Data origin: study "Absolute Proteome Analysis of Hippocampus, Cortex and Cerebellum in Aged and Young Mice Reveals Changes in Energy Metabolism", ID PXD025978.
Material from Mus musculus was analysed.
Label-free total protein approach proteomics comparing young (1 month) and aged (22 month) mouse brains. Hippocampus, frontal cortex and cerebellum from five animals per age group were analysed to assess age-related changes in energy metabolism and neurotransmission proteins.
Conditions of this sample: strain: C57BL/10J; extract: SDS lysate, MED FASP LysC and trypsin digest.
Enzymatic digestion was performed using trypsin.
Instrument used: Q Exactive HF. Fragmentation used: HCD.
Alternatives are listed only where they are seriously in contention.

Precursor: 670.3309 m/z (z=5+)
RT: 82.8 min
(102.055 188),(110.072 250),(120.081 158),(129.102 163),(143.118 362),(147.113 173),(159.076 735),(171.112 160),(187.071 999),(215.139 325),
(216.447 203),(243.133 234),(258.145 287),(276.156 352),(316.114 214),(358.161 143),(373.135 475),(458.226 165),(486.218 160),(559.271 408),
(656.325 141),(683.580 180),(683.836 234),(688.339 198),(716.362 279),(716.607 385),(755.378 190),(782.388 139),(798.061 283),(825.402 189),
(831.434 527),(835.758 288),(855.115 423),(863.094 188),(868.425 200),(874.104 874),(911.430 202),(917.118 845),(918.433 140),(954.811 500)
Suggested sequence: DAEGILEDLQSYRGAGHEIREAIQHPADEK - fairly high
Modifications: none
Elemental formula: C142H223N43O51
Mass error: +0.1 ppm
Matched intensity: 70%
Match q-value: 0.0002
Order not fixed by the main ion series: D1-A2, S11-H25, P26-D28
Peak identities: 147.11 (y1), 276.16 (y2), 559.27 (y5), 755.38 (y20^3), 798.06 (y21^3), 835.76 (y22^3), 874.10 (y23^3), 917.12 (y24^3), 954.81 (y25^3), 187.07 (b2), 316.11 (b3), 373.14 (b4), 486.22 (b5), 129.10 (y1-H2O), 258.15 (y2-H2O), 159.08 (a2), 458.23 (a5), 143.12 (internal GI-CO), 171.11 (internal GI), 215.14 (internal LE-CO), 243.13 (internal LE), 358.16 (internal LED), 102.06 (immonium E), 110.07 (immonium H)